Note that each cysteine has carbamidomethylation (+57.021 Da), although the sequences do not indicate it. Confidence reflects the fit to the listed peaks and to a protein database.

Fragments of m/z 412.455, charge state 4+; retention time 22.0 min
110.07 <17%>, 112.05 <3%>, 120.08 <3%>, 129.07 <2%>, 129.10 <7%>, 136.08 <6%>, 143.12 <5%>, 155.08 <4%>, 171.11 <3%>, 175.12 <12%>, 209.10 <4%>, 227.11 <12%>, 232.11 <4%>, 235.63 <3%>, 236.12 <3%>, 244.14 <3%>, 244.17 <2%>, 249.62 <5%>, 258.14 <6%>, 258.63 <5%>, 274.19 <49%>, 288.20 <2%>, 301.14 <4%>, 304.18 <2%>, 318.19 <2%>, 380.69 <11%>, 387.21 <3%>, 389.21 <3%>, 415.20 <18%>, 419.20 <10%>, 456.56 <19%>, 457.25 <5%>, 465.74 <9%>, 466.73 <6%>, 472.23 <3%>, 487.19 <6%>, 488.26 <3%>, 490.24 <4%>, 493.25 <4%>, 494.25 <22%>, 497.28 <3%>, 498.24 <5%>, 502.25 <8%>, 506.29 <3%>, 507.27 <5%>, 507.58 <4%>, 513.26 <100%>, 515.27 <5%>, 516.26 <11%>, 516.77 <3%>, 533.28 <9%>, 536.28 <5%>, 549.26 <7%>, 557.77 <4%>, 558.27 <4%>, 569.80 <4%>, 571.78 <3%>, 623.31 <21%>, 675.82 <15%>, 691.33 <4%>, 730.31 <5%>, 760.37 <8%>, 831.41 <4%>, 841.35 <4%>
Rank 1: SRGNTQATAHSFDVR
Confidence: 99%
Alternatives: none close
Modifications: none
Protein: Protein odr-4 homolog (Odr4, Q4PJX1)
Position in protein: 240-254
Taxon: Mus musculus
Order not fixed by the main ion series: S1-R2, G3-N4
Peak annotations: 175.12 is y1 +R; 274.19 is y2 +V; 389.21 is y3 +D; 536.28 is y4 +F; 623.31 is y5 +S; 760.37 is y6 +H; 380.69 is y6^2; 831.41 is y7 +A; 466.73 is y8^2 +T; 502.25 is y9^2 +A; 244.14 is b2 +SR; 415.20 is b4 +GN; 258.63 is b5^2 +T; 493.25 is y9-H2O^2; 557.77 is y10-NH3^2; 227.11 is b2-NH3; 498.24 is b5-H2O; 249.62 is b5-H2O^2; 387.21 is a4; 487.19 is internal-HSFD; 110.07 is imm. H; 120.08 is imm. F; 558.27 is y10-NH3^2 13C

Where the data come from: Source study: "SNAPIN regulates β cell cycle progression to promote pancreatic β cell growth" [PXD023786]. Taxonomy: Mus musculus. The protease here was trypsin. Instrument = Orbitrap Fusion Lumos; fragmentation = HCD.